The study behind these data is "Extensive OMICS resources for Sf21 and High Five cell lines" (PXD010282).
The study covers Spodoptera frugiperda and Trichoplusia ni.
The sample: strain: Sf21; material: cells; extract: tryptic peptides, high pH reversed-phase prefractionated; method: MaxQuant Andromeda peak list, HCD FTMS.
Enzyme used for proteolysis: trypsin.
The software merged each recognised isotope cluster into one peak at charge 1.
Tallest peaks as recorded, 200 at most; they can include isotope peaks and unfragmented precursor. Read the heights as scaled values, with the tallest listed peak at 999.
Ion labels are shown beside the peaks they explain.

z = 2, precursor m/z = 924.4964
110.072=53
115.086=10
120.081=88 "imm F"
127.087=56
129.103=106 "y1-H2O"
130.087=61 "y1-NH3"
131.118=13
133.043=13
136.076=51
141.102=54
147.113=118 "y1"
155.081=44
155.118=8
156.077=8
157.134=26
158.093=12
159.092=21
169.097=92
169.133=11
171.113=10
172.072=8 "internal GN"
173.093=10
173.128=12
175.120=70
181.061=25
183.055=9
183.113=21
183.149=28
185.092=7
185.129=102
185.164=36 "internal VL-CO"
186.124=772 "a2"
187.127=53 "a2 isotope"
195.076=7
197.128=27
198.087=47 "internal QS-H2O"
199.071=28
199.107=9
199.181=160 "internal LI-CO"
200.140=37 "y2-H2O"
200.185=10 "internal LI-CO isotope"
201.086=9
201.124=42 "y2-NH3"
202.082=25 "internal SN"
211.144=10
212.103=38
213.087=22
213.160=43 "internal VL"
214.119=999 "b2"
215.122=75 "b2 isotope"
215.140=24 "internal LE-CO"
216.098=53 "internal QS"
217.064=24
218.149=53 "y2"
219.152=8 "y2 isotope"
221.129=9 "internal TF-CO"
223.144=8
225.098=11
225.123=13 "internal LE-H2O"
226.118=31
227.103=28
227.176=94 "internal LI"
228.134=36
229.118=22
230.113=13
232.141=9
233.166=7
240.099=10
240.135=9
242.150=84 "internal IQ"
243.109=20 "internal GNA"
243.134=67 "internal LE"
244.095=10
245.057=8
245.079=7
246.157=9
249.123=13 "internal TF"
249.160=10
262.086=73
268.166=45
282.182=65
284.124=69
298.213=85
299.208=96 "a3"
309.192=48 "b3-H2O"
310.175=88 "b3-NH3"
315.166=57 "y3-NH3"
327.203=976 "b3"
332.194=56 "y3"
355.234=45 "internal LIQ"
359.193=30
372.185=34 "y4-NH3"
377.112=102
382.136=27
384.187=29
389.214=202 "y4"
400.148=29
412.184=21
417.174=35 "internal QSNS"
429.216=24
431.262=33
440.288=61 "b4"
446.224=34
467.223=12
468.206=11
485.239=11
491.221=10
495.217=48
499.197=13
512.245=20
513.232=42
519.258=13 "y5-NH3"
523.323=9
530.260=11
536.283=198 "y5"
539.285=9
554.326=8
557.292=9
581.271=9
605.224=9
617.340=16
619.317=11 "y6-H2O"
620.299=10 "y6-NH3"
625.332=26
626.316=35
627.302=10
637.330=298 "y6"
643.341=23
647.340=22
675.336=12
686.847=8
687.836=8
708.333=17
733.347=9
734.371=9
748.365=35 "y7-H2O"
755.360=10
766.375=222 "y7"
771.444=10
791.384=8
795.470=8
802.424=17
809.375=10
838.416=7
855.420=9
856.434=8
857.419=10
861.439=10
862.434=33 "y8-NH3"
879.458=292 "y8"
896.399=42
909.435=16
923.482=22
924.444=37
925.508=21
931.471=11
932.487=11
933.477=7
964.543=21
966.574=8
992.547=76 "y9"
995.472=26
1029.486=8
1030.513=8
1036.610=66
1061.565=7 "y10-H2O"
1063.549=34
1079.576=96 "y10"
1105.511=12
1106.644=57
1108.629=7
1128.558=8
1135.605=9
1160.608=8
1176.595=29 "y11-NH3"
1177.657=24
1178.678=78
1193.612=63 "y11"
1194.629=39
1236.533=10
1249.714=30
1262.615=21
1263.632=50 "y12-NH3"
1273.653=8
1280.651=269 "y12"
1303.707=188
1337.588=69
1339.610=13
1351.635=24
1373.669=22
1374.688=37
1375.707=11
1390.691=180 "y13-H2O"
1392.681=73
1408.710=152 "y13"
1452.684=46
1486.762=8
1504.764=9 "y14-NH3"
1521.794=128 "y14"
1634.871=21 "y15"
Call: NVLIQSNSILETFGNAK
Confidence: 99%
Modifications: none | Monoisotopic mass: 1846.9789 Da | Error: -0.3 ppm | Intensity explained: 67% | Residues the ladder does not order: N1-V2